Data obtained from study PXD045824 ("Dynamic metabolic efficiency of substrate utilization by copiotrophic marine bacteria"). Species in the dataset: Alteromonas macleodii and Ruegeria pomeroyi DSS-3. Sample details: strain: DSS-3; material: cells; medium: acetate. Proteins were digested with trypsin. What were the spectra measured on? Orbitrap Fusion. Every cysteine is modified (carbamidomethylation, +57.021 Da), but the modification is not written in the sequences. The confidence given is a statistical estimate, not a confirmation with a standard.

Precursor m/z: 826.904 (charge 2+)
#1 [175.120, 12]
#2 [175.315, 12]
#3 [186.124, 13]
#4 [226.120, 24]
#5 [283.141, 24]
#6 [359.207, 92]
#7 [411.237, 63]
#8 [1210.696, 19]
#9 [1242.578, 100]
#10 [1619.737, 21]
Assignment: PGAGKPSAGGSSPAGDPSR
Confidence: highly likely
Modified residues: none
Chemical formula: C67H109N23O26
Monoisotopic mass: 1651.7914 Da
Matched intensity: 86%
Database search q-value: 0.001
Protein: Translation initiation factor IF-2 (infB, Q5LWL4)
Location: 46-64
Organism: Ruegeria pomeroyi
Measured neutral mass: 1651.793 Da
Fragment matches: 175.120 [y1], 186.124 [internal-GK], 226.120 [b3], 283.141 [b4], 359.207 [y3], 411.237 [b5], 1242.578 [y14]